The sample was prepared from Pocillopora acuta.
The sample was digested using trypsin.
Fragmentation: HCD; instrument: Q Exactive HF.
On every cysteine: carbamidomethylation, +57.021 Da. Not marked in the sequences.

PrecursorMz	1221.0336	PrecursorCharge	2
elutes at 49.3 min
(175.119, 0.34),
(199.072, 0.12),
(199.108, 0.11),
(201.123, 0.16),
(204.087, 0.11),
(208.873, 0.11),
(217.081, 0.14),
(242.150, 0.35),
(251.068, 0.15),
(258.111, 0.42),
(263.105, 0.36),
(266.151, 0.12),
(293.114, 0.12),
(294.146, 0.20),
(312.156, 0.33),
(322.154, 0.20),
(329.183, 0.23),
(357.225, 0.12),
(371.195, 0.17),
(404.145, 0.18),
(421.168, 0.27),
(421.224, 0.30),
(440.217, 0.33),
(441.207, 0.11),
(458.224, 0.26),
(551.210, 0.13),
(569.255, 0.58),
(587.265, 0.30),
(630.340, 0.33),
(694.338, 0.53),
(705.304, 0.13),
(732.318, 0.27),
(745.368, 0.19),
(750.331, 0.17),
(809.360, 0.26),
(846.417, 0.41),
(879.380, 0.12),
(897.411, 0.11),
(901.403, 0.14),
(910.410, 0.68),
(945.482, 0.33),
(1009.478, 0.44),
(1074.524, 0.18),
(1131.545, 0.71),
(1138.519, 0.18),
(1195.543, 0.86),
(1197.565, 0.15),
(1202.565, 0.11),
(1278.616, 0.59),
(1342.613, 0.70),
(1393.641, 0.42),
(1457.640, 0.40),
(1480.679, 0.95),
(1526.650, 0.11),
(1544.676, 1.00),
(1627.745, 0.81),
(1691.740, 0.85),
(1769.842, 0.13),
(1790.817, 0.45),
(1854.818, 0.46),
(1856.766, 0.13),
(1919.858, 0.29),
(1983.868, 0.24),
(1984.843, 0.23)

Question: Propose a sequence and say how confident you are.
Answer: ESLQEYFSDFGEVTDCIVM(ox)R (confidence 99%)

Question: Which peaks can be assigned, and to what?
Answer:
  175.119 y1
  199.072 b2-H2O
  201.123 internal SL
  217.081 b2
  242.150 internal LQ
  258.111 internal QE
  263.105 internal DF
  293.114 internal EY
  312.156 b3-H2O
  322.154 y2
  329.183 internal SLQ
  357.225 y3-CH4SO
  371.195 internal LQE
  421.224 y3
  440.217 b4-H2O
  458.224 b4
  569.255 b5-H2O
  587.265 b5
  630.340 y5-CH4SO
  694.338 y5
  732.318 b6-H2O
  745.368 y6-CH4SO
  750.331 b6
  809.360 y6
  846.417 y7-CH4SO
  879.380 b7-H2O
  897.411 b7
  910.410 y7
  945.482 y8-CH4SO
  1009.478 y8
  1074.524 y9-CH4SO
  1131.545 y10-CH4SO
  1138.519 y9
  1195.543 y10
  1278.616 y11-CH4SO
  1342.613 y11
  1393.641 y12-CH4SO
  1457.640 y12
  1480.679 y13-CH4SO
  1526.650 y13-H2O
  1544.676 y13
  1627.745 y14-CH4SO
  1691.740 y14
  1790.817 y15-CH4SO
  1854.818 y15
  1919.858 y16-CH4SO
  1983.868 y16

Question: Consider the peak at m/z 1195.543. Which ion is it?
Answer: What appears at m/z 1195.543 is y10, namely the last 10 residues (GEVTDCIVMR), charge 1+.

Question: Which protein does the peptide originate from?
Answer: RRM domain-containing protein (pdam_00010383, A0A3M6UR09, Pocillopora damicornis), residues 31 to 50; number of other genes with the same peptide: 1.